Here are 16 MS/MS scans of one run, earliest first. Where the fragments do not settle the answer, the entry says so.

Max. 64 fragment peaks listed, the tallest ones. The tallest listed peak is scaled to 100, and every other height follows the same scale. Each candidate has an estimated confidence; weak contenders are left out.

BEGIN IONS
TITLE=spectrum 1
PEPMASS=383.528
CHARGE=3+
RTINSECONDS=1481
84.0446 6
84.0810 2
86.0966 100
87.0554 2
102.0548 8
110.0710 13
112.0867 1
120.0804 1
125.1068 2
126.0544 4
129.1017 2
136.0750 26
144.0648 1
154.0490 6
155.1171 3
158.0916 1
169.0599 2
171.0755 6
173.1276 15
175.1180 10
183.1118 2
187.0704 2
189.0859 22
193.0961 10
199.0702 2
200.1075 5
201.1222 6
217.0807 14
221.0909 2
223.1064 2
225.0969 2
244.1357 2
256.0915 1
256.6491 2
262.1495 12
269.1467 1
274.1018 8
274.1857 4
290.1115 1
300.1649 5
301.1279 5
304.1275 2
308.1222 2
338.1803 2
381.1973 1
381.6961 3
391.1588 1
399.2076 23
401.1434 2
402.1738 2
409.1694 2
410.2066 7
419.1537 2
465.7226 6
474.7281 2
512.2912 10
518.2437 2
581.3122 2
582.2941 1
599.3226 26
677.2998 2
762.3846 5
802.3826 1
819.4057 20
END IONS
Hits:
1. LSEGYSIHSR (near certain)
Mods: none | Bond coverage: 9 of 9
Annotated peaks: 84.0446 -> imm. E-H2O; 86.0966 -> imm. L/I; 102.0548 -> imm. E; 110.0710 -> imm. H; 112.0867 -> imm. R-NH3; 136.0750 -> imm. Y; 158.0916 -> y1-NH3; 169.0599 -> int. EG-H2O; 173.1276 -> a2; 175.1180 -> y1; 183.1118 -> b2-H2O; 187.0704 -> int. EG; 189.0859 -> int. SE-CO; 193.0961 -> int. GY-CO; 199.0702 -> int. SE-H2O; 200.1075 -> y3++; 201.1222 -> b2; 217.0807 -> int. SE; 221.0909 -> int. GY; 225.0969 -> int. HS; 244.1357 -> y2-H2O; 256.0915 -> int. SEG-H2O; 256.6491 -> y4++; 262.1495 -> y2; 274.1018 -> int. SEG; 290.1115 -> int. GYS-H2O; 300.1649 -> y5++; 308.1222 -> int. GYS; 338.1803 -> int. SIH; 381.1973 -> y3-H2O; 381.6961 -> y6++; 399.2076 -> y3; 410.2066 -> y7++; 465.7226 -> y8-H2O++; 474.7281 -> y8++; 512.2912 -> y4; 518.2437 -> y9++; 581.3122 -> y5-H2O; 582.2941 -> y5-NH3; 599.3226 -> y5; 762.3846 -> y6; 802.3826 -> y7-NH3; 819.4057 -> y7

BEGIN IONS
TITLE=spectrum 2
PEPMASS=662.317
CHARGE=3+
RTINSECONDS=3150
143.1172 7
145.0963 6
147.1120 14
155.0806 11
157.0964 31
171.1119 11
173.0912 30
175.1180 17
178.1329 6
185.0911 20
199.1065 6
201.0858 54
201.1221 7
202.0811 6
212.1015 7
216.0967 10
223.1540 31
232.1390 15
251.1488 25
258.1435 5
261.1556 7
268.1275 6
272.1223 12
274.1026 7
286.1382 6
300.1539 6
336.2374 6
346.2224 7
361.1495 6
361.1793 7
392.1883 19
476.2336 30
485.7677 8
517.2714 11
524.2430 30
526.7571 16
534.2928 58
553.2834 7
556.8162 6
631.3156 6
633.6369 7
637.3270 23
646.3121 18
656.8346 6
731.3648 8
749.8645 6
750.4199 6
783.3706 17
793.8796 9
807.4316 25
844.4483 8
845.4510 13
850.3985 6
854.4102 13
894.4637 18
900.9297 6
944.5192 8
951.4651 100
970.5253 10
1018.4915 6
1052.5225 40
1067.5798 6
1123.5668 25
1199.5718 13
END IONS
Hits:
1. SPTNSGELFTPAHEENVR (near certain)
Mods: none | Bond coverage: 12 of 17
Annotated peaks: 157.0964 -> a2; 175.1180 -> y1; 185.0911 -> b2; 258.1435 -> a3; 268.1275 -> b3-H2O; 274.1026 -> int. SGE; 286.1382 -> b3; 300.1539 -> int. GEL; 392.1883 -> y6++; 476.2336 -> y8++; 517.2714 -> y4; 526.7571 -> y9++; 646.3121 -> y5; 656.8346 -> y11++; 749.8645 -> y13++; 783.3706 -> y6; 850.3985 -> y15++; 854.4102 -> y7; 900.9297 -> y16++; 951.4651 -> y8; 1199.5718 -> y10

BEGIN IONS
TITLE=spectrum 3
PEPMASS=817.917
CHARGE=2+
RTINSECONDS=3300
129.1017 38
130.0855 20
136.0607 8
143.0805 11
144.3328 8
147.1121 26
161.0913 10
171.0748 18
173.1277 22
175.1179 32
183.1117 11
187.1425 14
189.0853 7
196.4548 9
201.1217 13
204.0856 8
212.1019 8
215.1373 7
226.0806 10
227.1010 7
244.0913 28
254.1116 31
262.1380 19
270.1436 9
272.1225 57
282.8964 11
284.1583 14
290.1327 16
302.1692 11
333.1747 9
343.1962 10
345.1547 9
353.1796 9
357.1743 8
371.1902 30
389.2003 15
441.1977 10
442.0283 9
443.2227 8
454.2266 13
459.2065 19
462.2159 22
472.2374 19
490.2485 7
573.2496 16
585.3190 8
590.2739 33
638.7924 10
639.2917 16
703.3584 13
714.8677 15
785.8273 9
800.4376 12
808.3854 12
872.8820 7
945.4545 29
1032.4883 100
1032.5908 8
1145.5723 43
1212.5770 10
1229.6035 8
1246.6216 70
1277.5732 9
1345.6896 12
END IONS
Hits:
1. TSTVTLSNQIQEADK (near certain)
Mods: none | Bond coverage: 12 of 14
Annotated peaks: 129.1017 -> y1-H2O; 130.0855 -> y1-NH3; 147.1121 -> y1; 161.0913 -> a2; 171.0748 -> b2-H2O; 173.1277 -> int. TV-CO; 183.1117 -> int. TV-H2O; 187.1425 -> int. TL-CO; 189.0853 -> b2; 201.1217 -> int. TV; 215.1373 -> int. TL; 262.1380 -> y2; 272.1225 -> b3-H2O; 284.1583 -> int. TVT-H2O; 290.1327 -> b3; 302.1692 -> int. TVT; 333.1747 -> y3; 371.1902 -> b4-H2O; 389.2003 -> b4; 443.2227 -> int. LSNQ; 462.2159 -> y4; 472.2374 -> b5-H2O; 490.2485 -> b5; 573.2496 -> y5-NH3; 585.3190 -> b6-H2O; 590.2739 -> y5; 703.3584 -> y6; 714.8677 -> y13-H2O++; 945.4545 -> y8; 1032.4883 -> y9; 1145.5723 -> y10; 1229.6035 -> y11-NH3; 1246.6216 -> y11; 1345.6896 -> y12

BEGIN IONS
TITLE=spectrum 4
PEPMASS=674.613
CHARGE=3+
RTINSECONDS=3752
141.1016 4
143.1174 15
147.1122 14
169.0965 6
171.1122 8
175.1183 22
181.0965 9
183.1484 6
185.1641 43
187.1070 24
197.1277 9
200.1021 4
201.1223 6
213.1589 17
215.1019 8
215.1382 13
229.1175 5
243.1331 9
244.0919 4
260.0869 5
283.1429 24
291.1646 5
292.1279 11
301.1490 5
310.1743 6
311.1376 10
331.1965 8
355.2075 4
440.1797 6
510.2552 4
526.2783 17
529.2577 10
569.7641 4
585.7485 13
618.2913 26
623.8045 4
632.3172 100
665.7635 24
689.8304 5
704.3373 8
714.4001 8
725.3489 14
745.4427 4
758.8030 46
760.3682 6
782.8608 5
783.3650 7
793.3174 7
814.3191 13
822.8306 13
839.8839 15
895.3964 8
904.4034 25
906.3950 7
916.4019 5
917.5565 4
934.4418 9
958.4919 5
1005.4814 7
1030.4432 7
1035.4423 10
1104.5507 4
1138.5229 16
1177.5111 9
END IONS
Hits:
1. DVYQWC[Carbamidomethyl]GSEC[Carbamidomethyl]NRYER (very likely)
Mods: carbamidomethylation on C6 and carbamidomethylation on C10 | Bond coverage: 6 of 14
Annotated peaks: 175.1183 -> y1; 187.1070 -> a2; 215.1019 -> b2; 585.7485 -> y9++; 665.7635 -> y10++; 758.8030 -> y11++; 814.3191 -> y12-NH3++; 822.8306 -> y12++

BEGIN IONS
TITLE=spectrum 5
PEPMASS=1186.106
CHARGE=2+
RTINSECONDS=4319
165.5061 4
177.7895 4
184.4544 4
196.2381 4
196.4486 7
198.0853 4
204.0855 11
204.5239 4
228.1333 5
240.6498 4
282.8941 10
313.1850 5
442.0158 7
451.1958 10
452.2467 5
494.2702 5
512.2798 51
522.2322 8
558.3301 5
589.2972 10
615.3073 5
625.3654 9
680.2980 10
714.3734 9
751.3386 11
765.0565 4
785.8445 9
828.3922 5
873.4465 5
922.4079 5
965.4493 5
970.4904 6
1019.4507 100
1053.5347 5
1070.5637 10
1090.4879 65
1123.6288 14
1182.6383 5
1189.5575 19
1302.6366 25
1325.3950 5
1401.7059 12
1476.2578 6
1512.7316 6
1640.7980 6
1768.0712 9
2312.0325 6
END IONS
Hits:
1. LAQSSQVQQVLVAPGNAGTASC[Carbamidomethyl]GK (near certain)
Mods: carbamidomethylation on C22 | Bond coverage: 13 of 23
Annotated peaks: 228.1333 -> int. QV; 313.1850 -> b3; 451.1958 -> y4; 522.2322 -> y5; 615.3073 -> b6; 680.2980 -> y7; 714.3734 -> b7; 751.3386 -> y8; 922.4079 -> y10; 970.4904 -> b9; 1019.4507 -> y11; 1090.4879 -> y12; 1182.6383 -> b11; 1189.5575 -> y13; 1302.6366 -> y14; 1401.7059 -> y15; 1512.7316 -> y16-NH3; 1640.7980 -> y17-NH3

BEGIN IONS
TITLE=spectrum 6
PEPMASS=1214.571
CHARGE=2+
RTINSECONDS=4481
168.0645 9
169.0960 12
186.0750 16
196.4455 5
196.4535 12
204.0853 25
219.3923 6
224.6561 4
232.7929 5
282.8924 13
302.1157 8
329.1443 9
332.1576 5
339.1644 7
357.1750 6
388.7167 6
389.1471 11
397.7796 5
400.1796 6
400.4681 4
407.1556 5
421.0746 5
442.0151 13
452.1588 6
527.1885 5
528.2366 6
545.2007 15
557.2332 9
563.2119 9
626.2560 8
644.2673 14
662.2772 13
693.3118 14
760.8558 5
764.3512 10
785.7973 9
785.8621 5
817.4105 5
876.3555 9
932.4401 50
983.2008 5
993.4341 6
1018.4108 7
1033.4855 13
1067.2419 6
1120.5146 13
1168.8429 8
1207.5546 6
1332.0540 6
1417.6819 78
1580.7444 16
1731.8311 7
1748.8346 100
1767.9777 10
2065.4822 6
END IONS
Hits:
1. STMSSSVPAYPLSSTPAASSGGSGGGK (very likely)
Mods: none | Bond coverage: 10 of 26
Annotated peaks: 169.0960 -> int. PA; 302.1157 -> b3-H2O; 332.1576 -> int. PAY; 357.1750 -> int. STPA; 389.1471 -> b4-H2O; 407.1556 -> b4; 563.2119 -> b6-H2O; 662.2772 -> b7-H2O; 693.3118 -> y9; 764.3512 -> y10; 932.4401 -> y12; 993.4341 -> b10-H2O; 1033.4855 -> y13; 1120.5146 -> y14; 1207.5546 -> y15; 1417.6819 -> y17; 1580.7444 -> y18; 1748.8346 -> y20

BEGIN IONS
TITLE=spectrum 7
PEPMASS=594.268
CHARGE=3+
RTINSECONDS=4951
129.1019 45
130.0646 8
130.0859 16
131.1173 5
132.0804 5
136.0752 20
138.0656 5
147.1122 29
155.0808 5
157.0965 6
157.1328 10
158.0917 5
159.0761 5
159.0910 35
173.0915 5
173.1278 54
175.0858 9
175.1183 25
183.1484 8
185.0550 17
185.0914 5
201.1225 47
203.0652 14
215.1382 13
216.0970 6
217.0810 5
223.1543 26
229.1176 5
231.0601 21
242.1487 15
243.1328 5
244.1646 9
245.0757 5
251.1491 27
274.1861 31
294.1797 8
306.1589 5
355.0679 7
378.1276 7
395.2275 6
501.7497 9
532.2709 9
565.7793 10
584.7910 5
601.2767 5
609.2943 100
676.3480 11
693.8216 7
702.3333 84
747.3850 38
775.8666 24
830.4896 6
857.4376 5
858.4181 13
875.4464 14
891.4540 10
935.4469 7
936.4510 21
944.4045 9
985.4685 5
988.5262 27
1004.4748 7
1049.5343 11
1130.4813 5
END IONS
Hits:
1. DDFWSQAQRDEEVR (near certain)
Mods: none | Bond coverage: 8 of 13
Annotated peaks: 158.0917 -> y1-NH3; 159.0910 -> imm. W; 175.1183 -> y1; 203.0652 -> a2; 231.0601 -> b2; 274.1861 -> y2; 378.1276 -> b3; 501.7497 -> y8++; 532.2709 -> y4; 565.7793 -> y9++; 609.2943 -> y10++; 693.8216 -> y11-NH3++; 702.3333 -> y11++; 775.8666 -> y12++; 985.4685 -> y8-NH3

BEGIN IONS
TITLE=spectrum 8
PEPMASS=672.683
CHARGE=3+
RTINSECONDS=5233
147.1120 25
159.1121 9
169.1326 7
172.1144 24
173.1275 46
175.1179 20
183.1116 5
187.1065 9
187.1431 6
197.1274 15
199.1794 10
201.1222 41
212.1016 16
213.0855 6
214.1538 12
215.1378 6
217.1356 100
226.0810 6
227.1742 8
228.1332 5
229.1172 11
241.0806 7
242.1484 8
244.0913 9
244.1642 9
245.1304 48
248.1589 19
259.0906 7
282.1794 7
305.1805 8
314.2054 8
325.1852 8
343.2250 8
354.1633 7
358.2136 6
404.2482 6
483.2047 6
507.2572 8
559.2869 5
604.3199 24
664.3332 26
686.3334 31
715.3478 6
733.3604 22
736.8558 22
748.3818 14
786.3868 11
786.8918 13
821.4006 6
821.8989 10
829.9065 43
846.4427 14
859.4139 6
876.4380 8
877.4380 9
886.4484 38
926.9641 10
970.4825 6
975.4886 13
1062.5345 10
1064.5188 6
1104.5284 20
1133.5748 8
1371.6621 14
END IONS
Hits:
1. MLLSVTPNVRPDADQMTK (very likely)
Mods: none | Bond coverage: 8 of 17
Annotated peaks: 147.1120 -> y1; 159.1121 -> int. SV-CO; 187.1065 -> int. SV; 199.1794 -> int. LL-CO; 212.1016 -> int. PN; 213.0855 -> int. PD; 217.1356 -> a2; 227.1742 -> int. LL; 244.0913 -> int. DQ; 245.1304 -> b2; 248.1589 -> y2; 358.2136 -> b3; 507.2572 -> y4; 686.3334 -> y12++; 736.8558 -> y13++; 786.3868 -> y14++; 786.8918 -> y14++ isotope; 821.4006 -> y15-NH3++; 821.8989 -> y15-NH3++ isotope; 829.9065 -> y15++; 877.4380 -> y16-H2O++; 886.4484 -> y16++; 1371.6621 -> y12
Apparently also in the isolation window: TVLMNPNIASVQTNEVGTK (3+, m/z 672.69): 201.1222 -> b2; 305.1805 -> y3; 314.2054 -> b3; 404.2482 -> y4; 559.2869 -> b5; 748.3818 -> y7; 876.4380 -> y8; 1062.5345 -> y10; 1133.5748 -> y11

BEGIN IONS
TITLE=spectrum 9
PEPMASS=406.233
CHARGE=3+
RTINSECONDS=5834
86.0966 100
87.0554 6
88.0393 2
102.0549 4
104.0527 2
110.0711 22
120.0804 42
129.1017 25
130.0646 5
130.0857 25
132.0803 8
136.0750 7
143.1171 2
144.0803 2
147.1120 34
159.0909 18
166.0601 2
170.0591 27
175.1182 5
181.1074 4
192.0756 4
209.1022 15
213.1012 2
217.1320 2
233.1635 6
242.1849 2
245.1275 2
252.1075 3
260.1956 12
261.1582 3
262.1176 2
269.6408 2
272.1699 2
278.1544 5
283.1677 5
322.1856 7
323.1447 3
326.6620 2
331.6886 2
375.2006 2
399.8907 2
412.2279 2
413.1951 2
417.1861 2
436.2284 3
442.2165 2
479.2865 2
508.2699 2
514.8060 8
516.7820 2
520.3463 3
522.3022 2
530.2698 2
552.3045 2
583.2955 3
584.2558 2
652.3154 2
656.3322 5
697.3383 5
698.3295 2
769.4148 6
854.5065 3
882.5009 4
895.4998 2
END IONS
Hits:
1. IAHNFNIFLK (near certain)
Mods: none | Bond coverage: 8 of 9
Annotated peaks: 86.0966 -> imm. L/I; 87.0554 -> imm. N; 110.0711 -> imm. H; 120.0804 -> imm. F; 129.1017 -> y1-H2O; 130.0857 -> y1-NH3; 147.1120 -> y1; 181.1074 -> int. AH-CO; 209.1022 -> int. AH; 233.1635 -> int. IF-CO; 242.1849 -> y2-H2O; 252.1075 -> int. HN; 260.1956 -> y2; 261.1582 -> int. IF; 262.1176 -> int. NF; 322.1856 -> b3; 323.1447 -> int. AHN; 375.2006 -> int. FNI; 436.2284 -> b4; 508.2699 -> y8-NH3++; 516.7820 -> y8++; 520.3463 -> y4; 552.3045 -> y9++; 583.2955 -> b5; 697.3383 -> b6; 895.4998 -> y7

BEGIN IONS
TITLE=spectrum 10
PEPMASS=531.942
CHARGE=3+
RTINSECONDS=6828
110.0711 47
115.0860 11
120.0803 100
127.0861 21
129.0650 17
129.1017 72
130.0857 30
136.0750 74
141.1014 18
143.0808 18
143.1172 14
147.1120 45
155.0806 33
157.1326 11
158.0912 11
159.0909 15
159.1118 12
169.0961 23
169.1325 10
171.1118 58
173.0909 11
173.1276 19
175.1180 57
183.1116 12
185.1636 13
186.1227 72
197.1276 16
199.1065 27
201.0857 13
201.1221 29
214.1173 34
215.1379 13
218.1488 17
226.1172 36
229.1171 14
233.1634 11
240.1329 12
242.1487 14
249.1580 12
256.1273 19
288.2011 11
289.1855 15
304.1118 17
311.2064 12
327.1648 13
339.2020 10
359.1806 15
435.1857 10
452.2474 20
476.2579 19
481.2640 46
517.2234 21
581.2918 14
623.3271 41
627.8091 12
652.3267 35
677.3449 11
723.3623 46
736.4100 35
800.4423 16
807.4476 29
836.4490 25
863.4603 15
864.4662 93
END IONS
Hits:
1. NVTSDLQLAAEYAAK (near certain)
Mods: none | Bond coverage: 10 of 14
Annotated peaks: 129.1017 -> y1-H2O; 130.0857 -> y1-NH3; 136.0750 -> imm. Y; 147.1120 -> y1; 186.1227 -> a2; 201.1221 -> y2-NH3; 214.1173 -> b2; 218.1488 -> y2; 289.1855 -> y3; 304.1118 -> int. TSD; 435.1857 -> int. AAEY; 452.2474 -> y4; 517.2234 -> b5; 581.2918 -> y5; 652.3267 -> y6; 723.3623 -> y7; 836.4490 -> y8

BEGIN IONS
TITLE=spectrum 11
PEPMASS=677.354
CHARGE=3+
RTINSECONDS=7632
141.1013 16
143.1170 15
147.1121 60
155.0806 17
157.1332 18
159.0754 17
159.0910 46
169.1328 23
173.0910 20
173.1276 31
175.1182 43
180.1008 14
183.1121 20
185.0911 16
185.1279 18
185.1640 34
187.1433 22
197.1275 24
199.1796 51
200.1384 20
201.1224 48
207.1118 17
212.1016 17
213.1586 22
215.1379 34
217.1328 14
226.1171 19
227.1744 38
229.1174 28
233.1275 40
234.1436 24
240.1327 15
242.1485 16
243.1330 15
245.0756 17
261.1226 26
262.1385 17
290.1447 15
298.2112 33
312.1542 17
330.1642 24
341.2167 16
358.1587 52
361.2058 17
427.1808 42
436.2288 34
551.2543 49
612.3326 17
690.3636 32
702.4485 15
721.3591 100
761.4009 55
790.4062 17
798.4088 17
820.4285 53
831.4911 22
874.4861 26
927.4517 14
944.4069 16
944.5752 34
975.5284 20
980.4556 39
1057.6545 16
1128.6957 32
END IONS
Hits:
1. TAKPVDWEQTLASLEVDK (near certain)
Mods: none | Bond coverage: 11 of 17
Annotated peaks: 147.1121 -> y1; 155.0806 -> b2-H2O; 159.0910 -> imm. W; 173.0910 -> b2; 262.1385 -> y2; 312.1542 -> int. PVD; 330.1642 -> int. SLE; 361.2058 -> y3; 612.3326 -> b6; 690.3636 -> y6; 761.4009 -> y7; 798.4088 -> b7; 874.4861 -> y8; 927.4517 -> b8; 975.5284 -> y9

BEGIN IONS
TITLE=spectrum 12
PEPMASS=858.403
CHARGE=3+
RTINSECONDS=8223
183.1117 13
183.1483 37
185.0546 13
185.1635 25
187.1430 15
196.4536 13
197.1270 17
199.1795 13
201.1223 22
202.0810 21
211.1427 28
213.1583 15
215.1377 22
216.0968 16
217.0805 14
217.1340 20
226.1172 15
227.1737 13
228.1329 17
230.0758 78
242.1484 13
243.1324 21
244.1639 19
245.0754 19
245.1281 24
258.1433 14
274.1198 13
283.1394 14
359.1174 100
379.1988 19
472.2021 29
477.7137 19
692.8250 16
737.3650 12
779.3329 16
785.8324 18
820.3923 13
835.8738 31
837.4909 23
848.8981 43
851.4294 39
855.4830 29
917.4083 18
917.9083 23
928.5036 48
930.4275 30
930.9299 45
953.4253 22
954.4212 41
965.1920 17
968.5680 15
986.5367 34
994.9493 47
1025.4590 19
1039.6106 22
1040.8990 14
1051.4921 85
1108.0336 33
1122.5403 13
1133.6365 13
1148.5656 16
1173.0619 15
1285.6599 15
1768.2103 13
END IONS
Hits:
1. NDEIIEYGPFRDVAPFSEDTMK (very likely)
Mods: none | Bond coverage: 10 of 21
Annotated peaks: 202.0810 -> a2; 230.0758 -> b2; 359.1174 -> b3; 379.1988 -> y3; 472.2021 -> b4; 477.7137 -> y8++; 820.3923 -> y14++; 848.8981 -> y15++; 930.4275 -> y16++; 930.9299 -> y16++ isotope; 954.4212 -> y8; 994.9493 -> y17++; 1025.4590 -> y9; 1051.4921 -> y18++; 1108.0336 -> y19++

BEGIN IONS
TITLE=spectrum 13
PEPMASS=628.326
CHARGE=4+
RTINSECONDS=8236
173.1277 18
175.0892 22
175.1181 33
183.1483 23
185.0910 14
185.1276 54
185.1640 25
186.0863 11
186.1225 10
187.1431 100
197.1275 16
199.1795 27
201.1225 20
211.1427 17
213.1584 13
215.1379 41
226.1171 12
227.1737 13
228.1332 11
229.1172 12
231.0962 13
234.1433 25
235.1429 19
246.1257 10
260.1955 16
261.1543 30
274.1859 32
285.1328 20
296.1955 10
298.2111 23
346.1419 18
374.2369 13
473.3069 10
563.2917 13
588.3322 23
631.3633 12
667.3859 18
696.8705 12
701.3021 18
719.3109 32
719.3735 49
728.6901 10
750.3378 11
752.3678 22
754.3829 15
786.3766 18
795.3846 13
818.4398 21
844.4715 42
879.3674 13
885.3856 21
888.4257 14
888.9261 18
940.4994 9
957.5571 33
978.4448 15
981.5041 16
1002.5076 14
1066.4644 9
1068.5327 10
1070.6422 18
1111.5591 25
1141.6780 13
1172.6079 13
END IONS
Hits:
1. TLITVAHTDGNYLGNSWHEILR (toss-up)
Annotated peaks: 175.1181 -> y1; 187.1431 -> a2; 197.1275 -> b2-H2O; 215.1379 -> b2; 667.3859 -> y5; 940.4994 -> y7; 1111.5591 -> y9

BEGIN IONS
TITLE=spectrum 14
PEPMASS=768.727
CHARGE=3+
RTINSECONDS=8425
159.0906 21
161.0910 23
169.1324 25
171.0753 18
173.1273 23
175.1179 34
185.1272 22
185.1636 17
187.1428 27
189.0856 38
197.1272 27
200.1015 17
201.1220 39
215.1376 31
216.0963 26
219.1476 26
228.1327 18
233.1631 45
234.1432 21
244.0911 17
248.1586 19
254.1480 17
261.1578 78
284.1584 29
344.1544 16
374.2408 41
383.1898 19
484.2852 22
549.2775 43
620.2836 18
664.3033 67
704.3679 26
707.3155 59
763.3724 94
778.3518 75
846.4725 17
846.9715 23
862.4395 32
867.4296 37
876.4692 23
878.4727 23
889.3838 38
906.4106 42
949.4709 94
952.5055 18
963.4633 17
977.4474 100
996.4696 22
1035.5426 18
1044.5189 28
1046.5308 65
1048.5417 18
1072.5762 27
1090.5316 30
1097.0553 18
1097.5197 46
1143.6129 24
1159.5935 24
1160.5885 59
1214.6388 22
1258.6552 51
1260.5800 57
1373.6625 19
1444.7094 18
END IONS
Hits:
1. IFLLGLGDNEAAIAQASNEETK (near certain)
Mods: none | Bond coverage: 9 of 21
Annotated peaks: 228.1327 -> int. GLG; 233.1631 -> a2; 248.1586 -> y2; 261.1578 -> b2; 374.2408 -> b3; 620.2836 -> y5; 707.3155 -> y6; 778.3518 -> y7; 889.3838 -> y8-NH3; 906.4106 -> y8; 977.4474 -> y9; 1090.5316 -> y10; 1214.6388 -> b12

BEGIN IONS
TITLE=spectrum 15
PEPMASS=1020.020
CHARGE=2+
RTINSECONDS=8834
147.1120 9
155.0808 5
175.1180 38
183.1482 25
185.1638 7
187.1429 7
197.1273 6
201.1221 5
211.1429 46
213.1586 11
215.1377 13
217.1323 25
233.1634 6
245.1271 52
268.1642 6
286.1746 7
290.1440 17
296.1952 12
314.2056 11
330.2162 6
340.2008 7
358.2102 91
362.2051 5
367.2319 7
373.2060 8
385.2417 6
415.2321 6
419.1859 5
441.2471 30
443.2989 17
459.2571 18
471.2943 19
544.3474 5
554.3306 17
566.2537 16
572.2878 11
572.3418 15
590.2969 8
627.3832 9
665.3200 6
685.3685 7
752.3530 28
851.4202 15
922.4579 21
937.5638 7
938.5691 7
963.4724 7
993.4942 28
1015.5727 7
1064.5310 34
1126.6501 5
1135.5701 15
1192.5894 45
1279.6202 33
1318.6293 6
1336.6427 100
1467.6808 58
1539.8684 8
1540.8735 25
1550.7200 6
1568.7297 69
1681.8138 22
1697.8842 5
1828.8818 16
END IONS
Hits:
1. LPFLTMGSGAAAAVSVFEDR (near certain)
Mods: none | Bond coverage: 19 of 19
Annotated peaks: 175.1180 -> y1; 183.1482 -> a2; 187.1429 -> int. LT-CO; 197.1273 -> int. LT-H2O; 211.1429 -> b2; 215.1377 -> int. LT; 217.1323 -> int. PF-CO; 245.1271 -> int. PF; 268.1642 -> int. VSV-H2O; 286.1746 -> int. VSV; 290.1440 -> y2; 330.2162 -> a3; 340.2008 -> b3-H2O; 358.2102 -> b3; 362.2051 -> int. FLT; 419.1859 -> y3; 443.2989 -> a4; 459.2571 -> int. PFLT; 471.2943 -> b4; 544.3474 -> a5; 554.3306 -> b5-H2O; 566.2537 -> y4; 572.3418 -> b5; 590.2969 -> int. PFLTM; 665.3200 -> y5; 685.3685 -> b6-H2O; 752.3530 -> y6; 851.4202 -> y7; 922.4579 -> y8; 963.4724 -> y19++; 993.4942 -> y9; 1064.5310 -> y10; 1135.5701 -> y11; 1192.5894 -> y12; 1279.6202 -> y13; 1318.6293 -> y14-H2O; 1336.6427 -> y14; 1467.6808 -> y15; 1550.7200 -> y16-H2O; 1568.7297 -> y16; 1681.8138 -> y17; 1828.8818 -> y18
Apparently also in the isolation window: VITIAPGLFSTPLLAGLPEK (2+, m/z 1019.10): 147.1120 -> y1; 213.1586 -> b2; 314.2056 -> b3; 373.2060 -> y3; 937.5638 -> y9; 1539.8684 -> y15

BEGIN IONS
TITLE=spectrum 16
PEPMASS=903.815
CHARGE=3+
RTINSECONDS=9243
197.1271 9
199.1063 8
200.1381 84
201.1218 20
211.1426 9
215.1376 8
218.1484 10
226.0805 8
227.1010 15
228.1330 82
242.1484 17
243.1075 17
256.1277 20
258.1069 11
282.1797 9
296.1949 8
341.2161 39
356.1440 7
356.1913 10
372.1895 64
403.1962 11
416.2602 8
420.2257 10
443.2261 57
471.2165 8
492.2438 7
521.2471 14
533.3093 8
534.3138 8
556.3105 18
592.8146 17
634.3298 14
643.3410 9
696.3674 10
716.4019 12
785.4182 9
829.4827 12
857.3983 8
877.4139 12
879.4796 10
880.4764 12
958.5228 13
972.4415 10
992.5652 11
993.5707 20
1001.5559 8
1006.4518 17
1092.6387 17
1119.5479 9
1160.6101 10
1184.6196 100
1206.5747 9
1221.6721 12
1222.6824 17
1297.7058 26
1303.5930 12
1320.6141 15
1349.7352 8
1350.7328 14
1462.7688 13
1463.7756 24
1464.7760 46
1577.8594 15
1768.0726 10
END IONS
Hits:
1. [Gln->pyro-Glu]-QLFALSAAAEEQGILPEELSNVIQR (very likely)
Mods: cyclisation to pyroglutamate on the N-terminus | Bond coverage: 11 of 24
Annotated peaks: 197.1271 -> a2; 341.2161 -> int. VIQ; 356.1440 -> int. PEE; 372.1895 -> b3; 416.2602 -> y3; 443.2261 -> b4; 556.3105 -> b5; 592.8146 -> y10++; 643.3410 -> b6; 696.3674 -> b7-H2O; 716.4019 -> y6; 785.4182 -> b8; 829.4827 -> y7; 958.5228 -> y8; 1160.6101 -> y22-H2O++; 1184.6196 -> y10; 1297.7058 -> y11; 1577.8594 -> y14-H2O
Apparently also in the isolation window: YSLQLNQLQAMVNSLENELSQMR (3+, m/z 903.78): 492.2438 -> b4; 521.2471 -> y4; 634.3298 -> y5; 877.4139 -> y7; 1006.4518 -> y8; 1119.5479 -> y9; 1206.5747 -> y10; 1320.6141 -> y11

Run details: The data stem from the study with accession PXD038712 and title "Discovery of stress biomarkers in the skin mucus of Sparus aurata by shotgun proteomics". Origin (species): Sparus aurata. Experimental condition: material: skin mucus; treatment: hypoxia. The protease used was trypsin. Which instrument? Q Exactive.